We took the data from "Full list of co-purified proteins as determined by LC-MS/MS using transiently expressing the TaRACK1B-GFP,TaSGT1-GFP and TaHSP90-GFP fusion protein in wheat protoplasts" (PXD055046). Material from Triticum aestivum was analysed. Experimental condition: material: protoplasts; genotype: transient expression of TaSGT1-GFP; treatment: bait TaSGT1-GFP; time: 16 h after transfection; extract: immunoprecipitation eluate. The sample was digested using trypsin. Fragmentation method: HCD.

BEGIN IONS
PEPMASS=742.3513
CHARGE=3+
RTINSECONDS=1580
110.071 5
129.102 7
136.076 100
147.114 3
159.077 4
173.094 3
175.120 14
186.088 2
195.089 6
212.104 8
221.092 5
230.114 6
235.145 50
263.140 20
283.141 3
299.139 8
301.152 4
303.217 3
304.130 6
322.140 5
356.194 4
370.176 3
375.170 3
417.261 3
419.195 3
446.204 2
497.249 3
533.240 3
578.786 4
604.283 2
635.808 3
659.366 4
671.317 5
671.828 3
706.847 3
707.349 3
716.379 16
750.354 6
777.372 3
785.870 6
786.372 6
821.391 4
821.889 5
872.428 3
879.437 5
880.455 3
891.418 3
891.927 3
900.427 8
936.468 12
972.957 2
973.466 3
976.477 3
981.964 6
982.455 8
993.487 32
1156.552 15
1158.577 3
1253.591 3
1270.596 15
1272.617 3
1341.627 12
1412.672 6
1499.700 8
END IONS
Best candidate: VYYGTAASAANYGGYGGNANKR (almost certain)
Modified residues: none
Formula: C97H141N29O32
Theoretical neutral mass: 2224.0297 Da
Residues whose order the peaks leave open: V1-Y2, G4-T5, G17-A19
Fragment assignments:
136.076	imm. Y
159.077	internal GT
173.094	internal TA
175.120	y1
186.088	internal AN
212.104	internal GTA-H2O
221.092	internal YG
230.114	internal GTA
235.145	a2
263.140	b2
301.152	internal GTAA
303.217	y2
304.130	internal YGT-H2O
322.140	internal YGT
417.261	y3
497.249	y10^2
578.786	y11^2
635.808	y12^2
659.366	y6
671.317	y13^2
706.847	y14^2
707.349	y14^2 13C
716.379	y7
750.354	y15^2
777.372	y16-NH3^2
785.870	y16^2
786.372	y16^2 13C
821.391	y17^2
821.889	y17^2 13C
879.437	y8
891.418	y19-H2O^2
891.927	y19-NH3^2
900.427	y19^2
936.468	y9
972.957	y20-H2O^2
973.466	y20-H2O^2 13C
976.477	y10-NH3
981.964	y20^2
993.487	y10
1156.552	y11
1253.591	y12-NH3
1270.596	y12
1341.627	y13
1412.672	y14
1499.700	y15